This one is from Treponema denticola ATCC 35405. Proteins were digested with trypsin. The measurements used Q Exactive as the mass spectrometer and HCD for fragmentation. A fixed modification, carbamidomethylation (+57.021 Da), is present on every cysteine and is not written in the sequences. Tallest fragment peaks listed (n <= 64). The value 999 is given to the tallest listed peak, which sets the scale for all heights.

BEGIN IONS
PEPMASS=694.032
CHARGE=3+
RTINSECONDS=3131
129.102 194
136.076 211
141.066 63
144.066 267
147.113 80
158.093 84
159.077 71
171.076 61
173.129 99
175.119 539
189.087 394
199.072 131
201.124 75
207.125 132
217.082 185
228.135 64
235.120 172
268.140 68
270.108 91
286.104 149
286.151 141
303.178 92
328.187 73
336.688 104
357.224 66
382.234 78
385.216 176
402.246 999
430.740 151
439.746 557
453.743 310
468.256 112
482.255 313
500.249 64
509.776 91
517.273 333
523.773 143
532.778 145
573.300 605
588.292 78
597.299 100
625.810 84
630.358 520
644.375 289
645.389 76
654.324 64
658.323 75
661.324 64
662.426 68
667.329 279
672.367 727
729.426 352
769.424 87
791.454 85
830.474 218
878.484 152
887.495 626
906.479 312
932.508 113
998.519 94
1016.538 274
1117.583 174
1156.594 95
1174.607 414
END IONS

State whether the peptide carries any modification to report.
None.

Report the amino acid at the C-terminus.
Arginine, symbol R.

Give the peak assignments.
y1 175.119; y2 303.178; y3 402.246; y4 517.273; y5 630.358; y6 729.426; y7 830.474; y8 887.495; y9 1016.538; y10 1117.583; y11 1174.607; y17^2 932.508; b2 217.082; b5 573.300; b6 672.367; b6^2 336.688; b7 769.424; b7^2 385.216; b8 906.479; b8^2 453.743; b9^2 482.255; b10^2 532.778; b11^2 597.299; b12^2 625.810; y1-17 158.093; y2-17 286.151; y4-17 500.249; y9-18 998.519; y11-18 1156.594; b2-18 199.072; b3-18 286.104; b10-18^2 523.773; b11-18^2 588.292; b13-18^2 667.329; a2 189.087; a6 644.375; a8 878.484; internal GT-18 141.066; internal GT 159.077; internal SL-28 173.129; internal SL 201.124; internal PH-28 207.125; internal VQ 228.135; internal PH 235.120; internal VID 328.187; internal SLR 357.224

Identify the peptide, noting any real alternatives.
DTSLRVPHGTEGTVIDVQR - very strong